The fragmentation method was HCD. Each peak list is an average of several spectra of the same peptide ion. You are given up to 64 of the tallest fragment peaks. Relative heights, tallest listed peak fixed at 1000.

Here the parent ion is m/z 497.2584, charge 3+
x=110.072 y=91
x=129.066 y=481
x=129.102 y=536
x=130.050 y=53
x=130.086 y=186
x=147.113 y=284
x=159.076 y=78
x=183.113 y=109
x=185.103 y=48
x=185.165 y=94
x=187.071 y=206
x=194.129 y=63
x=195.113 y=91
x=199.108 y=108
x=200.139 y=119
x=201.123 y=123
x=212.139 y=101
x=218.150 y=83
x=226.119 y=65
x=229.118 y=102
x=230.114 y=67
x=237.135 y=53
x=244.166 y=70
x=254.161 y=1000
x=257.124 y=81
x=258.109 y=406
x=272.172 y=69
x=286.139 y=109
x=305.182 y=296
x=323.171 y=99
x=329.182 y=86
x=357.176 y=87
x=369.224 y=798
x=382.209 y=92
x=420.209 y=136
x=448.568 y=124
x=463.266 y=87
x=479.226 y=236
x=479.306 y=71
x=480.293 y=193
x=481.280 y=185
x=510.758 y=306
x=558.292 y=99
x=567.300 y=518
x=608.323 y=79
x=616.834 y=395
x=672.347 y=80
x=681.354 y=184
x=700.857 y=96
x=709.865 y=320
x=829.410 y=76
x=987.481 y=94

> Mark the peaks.
y1 147.113 | y2 218.150 | y3 305.182 | y4 420.209 | y9^2+ 510.758 | y10^2+ 567.300 | y11^2+ 616.834 | y12^2+ 681.354 | y13^2+ 709.865 | b2 129.066 | b3 258.109 | b4 357.176 | y1-H2O 129.102 | y1-NH3 130.086 | y2-H2O 200.139 | y2-NH3 201.123 | y10-H2O^2+ 558.292 | y11-NH3^2+ 608.323 | y13-H2O^2+ 700.857 | a3 230.114 | a4 329.182 | internal SA 159.076 | internal GE 187.071 | internal EV 229.118 | internal GEV 286.139

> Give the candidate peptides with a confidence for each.
AGEVLSNRKDDSAK (high, 99%)